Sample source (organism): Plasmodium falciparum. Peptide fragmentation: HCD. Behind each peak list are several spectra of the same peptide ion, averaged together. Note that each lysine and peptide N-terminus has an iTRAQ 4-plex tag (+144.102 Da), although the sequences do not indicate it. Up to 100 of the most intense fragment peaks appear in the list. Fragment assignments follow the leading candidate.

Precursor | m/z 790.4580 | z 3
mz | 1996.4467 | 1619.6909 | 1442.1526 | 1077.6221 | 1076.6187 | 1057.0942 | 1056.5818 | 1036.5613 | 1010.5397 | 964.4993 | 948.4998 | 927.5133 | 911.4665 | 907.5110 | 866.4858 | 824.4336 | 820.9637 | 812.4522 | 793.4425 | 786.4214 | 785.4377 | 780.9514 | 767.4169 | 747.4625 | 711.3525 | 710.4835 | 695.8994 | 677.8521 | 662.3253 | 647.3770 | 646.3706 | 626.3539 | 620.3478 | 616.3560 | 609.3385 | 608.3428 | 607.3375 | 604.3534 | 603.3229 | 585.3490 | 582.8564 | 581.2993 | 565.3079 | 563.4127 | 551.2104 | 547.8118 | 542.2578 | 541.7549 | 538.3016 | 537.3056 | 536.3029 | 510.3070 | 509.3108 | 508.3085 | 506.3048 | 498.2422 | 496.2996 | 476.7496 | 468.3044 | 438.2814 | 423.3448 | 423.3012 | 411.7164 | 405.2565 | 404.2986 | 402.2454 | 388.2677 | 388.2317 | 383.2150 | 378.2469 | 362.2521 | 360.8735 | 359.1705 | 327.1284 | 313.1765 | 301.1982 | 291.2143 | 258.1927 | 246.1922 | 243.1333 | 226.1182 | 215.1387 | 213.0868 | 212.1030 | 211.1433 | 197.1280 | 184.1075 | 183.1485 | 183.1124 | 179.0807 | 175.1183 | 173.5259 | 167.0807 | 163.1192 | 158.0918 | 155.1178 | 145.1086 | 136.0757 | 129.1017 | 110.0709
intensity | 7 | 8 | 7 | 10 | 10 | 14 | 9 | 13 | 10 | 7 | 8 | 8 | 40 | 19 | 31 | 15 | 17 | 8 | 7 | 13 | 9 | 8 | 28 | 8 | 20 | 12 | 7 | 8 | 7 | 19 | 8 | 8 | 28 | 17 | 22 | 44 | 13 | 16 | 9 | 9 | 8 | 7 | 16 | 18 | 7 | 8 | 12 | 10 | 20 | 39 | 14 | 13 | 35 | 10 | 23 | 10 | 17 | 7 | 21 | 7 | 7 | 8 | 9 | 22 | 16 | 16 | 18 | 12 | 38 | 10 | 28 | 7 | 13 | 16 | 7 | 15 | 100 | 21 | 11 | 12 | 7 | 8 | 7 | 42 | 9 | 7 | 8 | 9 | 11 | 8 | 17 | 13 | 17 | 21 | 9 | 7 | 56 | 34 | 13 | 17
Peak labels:
y(1) +K: 291.21
y(2) +N: 405.26
y(3) +T: 506.30
y(4) +N: 620.35
y(5) +F: 767.42
y(6) +V: 866.49
y(8) +PI: 1076.62
y(11)^2 +YKE: 820.96
y(15)^2: 1056.58
b(1) +L: 258.19
b(4) +PNF: 616.36
b(7)^2 +IYK: 582.86
b(8)^2 +E: 647.38
b(9)^2 +P: 695.90
y(2)-NH3: 388.23
y(11)-NH3^2: 812.45
internal-PNF: 359.17
internal-YKE: 565.31
internal-PNFIYK: 907.51
Imm-Y: 136.08
whole tag: 145.11
y(15)^2 iso1: 1057.09
y(8) iso1: 1077.62
Possible sequences: {"LPNFIYKEPIVFNTNK": 0.99}
Elemental formula: C105[13C]9H177N24[15N]3O27
Calculated monoisotopic mass: 2368.3520 Da
Residues whose order the peaks leave open: P2-F4, Y6-K7